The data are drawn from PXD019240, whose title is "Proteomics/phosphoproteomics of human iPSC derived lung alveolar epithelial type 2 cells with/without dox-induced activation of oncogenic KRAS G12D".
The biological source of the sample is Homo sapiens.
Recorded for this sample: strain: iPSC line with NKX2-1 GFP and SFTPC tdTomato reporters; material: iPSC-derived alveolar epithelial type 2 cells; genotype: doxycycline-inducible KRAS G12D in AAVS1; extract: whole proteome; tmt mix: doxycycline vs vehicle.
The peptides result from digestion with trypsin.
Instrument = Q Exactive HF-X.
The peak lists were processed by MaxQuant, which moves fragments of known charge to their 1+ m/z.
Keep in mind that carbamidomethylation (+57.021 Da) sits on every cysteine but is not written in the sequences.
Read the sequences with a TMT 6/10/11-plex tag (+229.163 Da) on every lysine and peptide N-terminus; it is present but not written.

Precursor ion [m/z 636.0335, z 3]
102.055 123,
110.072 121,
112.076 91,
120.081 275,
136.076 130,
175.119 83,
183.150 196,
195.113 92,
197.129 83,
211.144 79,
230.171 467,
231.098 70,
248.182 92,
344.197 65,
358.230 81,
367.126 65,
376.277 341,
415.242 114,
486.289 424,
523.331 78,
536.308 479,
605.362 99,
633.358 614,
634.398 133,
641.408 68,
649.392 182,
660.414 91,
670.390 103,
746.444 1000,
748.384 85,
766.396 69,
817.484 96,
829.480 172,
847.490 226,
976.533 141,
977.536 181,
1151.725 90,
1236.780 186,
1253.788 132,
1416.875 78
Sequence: GAQFLTELAPLCK, 0.99
Modified residues: only the fixed ones
Protein: Protein Abitram (ABITRAM, Q9NX38)
Protein positions: 88-100
Organism: Homo sapiens
Neutral mass: 1905.079 Da
Residues the ladder does not order: G1-A2, A9-P10
Fragment assignments:
immonium E: 102.055
immonium F: 120.081
int(PL-CO): 183.150
int(PL): 211.144
tag ion: 230.171
int(TE): 231.098
b(2): 358.230
y(1): 376.277
b(3): 486.289
y(2): 536.308
a(4): 605.362
b(4): 633.358
y(3): 649.392
b(5): 746.444
y(5): 817.484
b(6)-H2O: 829.480
b(6): 847.490
b(7): 976.533